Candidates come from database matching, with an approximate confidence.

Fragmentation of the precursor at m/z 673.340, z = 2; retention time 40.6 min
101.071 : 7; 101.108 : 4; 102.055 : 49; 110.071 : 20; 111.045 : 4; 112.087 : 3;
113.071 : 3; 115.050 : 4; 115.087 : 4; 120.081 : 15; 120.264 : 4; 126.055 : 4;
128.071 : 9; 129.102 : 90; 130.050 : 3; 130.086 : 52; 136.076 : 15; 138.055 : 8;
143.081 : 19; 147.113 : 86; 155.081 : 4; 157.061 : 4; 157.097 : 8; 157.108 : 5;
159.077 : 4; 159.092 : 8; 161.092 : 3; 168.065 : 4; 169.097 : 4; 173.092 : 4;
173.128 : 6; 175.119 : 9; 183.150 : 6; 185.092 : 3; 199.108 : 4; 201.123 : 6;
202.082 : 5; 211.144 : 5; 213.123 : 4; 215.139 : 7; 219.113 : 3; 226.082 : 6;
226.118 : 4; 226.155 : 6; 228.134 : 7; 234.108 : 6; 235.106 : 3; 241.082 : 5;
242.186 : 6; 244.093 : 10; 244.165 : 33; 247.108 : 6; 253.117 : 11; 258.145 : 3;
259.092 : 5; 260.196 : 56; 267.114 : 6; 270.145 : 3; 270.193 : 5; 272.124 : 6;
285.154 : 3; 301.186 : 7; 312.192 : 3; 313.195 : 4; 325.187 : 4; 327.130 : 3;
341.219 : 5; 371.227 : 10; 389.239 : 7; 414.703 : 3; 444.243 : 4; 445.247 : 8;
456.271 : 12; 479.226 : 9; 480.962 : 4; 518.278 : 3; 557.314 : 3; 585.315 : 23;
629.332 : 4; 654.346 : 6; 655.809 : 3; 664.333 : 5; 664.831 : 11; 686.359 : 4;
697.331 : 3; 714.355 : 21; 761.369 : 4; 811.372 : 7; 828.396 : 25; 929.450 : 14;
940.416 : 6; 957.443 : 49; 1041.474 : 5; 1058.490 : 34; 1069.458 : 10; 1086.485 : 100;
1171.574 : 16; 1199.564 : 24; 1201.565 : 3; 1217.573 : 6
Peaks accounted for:
Imm-K 101.108
Imm-E 102.055
Imm-R-NH3 112.087
y1-H2O 129.102
y1-NH3 130.086
y1 147.113
Imm-W 159.092
int EN-H2O 226.082
int EE-H2O 241.082
y2-H2O 242.186
int EN 244.093
int EE 259.092
y2 260.196
b2 270.193
y3-H2O 371.227
y3 389.239
b6++ 414.703
b3 456.271
b7++ 479.226
y4 518.278
b4 585.315
precursor-H2O++ 664.333
precursor-NH3++ 664.831
a5 686.359
b5-NH3 697.331
b5 714.355
y6 761.369
b6-NH3 811.372
b6 828.396
a7 929.450
b7-NH3 940.416
b7 957.443
a8 1058.490
b8-NH3 1069.458
b8 1086.485
a9 1171.574
b9 1199.564
ID: RLWEENEELK, probability 99%
Monoisotopic mass: 1344.6674 Da | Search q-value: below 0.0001 | From protein: Lamin Dm0 (Lam, P08928) | Residues: 131-140 | Protein's organism: Drosophila melanogaster | Observed mass: 1344.665 Da

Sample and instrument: The sample is from Drosophila melanogaster. Protease: trypsin. Tandem mass spectra were obtained on Q Exactive by means of HCD fragmentation.